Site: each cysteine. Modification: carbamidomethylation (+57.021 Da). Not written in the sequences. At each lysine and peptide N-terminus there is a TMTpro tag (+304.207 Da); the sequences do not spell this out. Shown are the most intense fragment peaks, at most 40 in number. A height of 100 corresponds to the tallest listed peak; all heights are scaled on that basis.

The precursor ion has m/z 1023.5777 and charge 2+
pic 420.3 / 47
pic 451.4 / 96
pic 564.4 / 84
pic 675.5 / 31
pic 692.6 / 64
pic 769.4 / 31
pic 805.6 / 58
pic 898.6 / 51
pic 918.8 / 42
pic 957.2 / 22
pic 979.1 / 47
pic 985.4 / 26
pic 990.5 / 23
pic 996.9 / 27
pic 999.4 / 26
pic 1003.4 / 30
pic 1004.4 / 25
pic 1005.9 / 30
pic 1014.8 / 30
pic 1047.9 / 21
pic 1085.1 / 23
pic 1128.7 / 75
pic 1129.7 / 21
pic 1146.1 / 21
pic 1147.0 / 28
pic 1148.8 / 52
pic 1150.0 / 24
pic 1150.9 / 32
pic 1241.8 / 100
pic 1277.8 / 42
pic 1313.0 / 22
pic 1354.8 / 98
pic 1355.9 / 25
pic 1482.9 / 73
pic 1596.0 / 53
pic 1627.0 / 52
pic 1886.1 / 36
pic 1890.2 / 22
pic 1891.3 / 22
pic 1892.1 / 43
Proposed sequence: DYWETELLQLK
Est. probability: 99%
Error: +3.8 ppm | Explained intensity: 70% | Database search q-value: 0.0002 | Protein: Calcium-binding and coiled-coil domain-containing protein 2 (CALCOCO2, Q13137) | Position in protein: 203-213 | Organism: Homo sapiens | Measured neutral mass: 2045.141 Da
Fragment ions:
ion	m/z
y1	451.4
y2	564.4
y3	692.6
y4	805.6
y5	918.8
y6	1047.9
y7	1148.8
y8	1277.8
y10	1627.0
b1	420.3
b3	769.4
b4	898.6
b5	999.4
b6	1128.7
b7	1241.8
b8	1354.8
b9	1482.9
b10	1596.0
p-H2O^2	1014.8
b6 iso1	1129.7
y7 iso1	1150.0
b8 iso1	1355.9

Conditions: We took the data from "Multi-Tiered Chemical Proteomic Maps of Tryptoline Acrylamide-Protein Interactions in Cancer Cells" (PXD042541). The sample analysed here came from Homo sapiens. Sample details: strain: Ramos; material: cells. The digestion used trypsin. These are CID spectra. MS2 resolution: low (0.5 m/z tolerance).